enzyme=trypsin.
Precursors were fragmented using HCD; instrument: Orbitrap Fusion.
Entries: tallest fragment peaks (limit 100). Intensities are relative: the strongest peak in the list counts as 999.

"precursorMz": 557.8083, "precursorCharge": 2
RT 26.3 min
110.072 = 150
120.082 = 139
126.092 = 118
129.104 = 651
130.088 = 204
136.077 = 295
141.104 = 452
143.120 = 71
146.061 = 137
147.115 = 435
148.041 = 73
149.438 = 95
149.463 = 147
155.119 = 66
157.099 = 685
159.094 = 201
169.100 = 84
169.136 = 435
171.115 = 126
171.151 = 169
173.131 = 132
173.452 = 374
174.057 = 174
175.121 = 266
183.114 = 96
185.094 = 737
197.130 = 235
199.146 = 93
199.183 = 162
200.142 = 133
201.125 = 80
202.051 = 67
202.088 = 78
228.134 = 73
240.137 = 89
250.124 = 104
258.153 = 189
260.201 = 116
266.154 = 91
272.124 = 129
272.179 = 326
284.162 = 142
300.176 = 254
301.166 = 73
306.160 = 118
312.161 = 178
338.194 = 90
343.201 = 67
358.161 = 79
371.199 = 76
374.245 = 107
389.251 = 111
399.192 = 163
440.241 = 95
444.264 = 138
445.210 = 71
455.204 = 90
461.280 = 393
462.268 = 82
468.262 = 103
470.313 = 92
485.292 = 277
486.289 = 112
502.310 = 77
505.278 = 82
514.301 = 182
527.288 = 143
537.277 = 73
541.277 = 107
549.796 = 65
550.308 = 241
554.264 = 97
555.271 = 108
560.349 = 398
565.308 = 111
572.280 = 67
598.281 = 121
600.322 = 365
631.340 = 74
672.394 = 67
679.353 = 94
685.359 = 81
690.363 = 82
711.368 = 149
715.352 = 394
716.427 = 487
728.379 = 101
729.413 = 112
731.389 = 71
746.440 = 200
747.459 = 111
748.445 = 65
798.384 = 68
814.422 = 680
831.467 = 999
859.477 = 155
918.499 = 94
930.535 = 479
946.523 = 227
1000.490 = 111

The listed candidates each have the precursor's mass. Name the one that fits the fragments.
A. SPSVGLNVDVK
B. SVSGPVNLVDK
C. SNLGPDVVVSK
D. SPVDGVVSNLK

D: SPVDGVVSNLK. Count the b and y ions that match: 6 for A, 3 for B, 2 for C and 12 for D.

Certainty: confident
Fragment ions: 147.115 = y1 | 260.201 = y2 | 374.245 = y3 | 461.280 = y4 | 560.349 = y5 | 716.427 = y7 | 831.467 = y8 | 930.535 = y9 | 514.301 = y10++ | 185.094 = b2 | 284.162 = b3 | 399.192 = b4 | 129.104 = y1-H2O | 130.088 = y1-NH3 | 266.154 = b3-H2O | 537.277 = b6-H2O | 157.099 = a2 | 371.199 = a4 | 312.161 = internal PVD | 343.201 = internal GVVS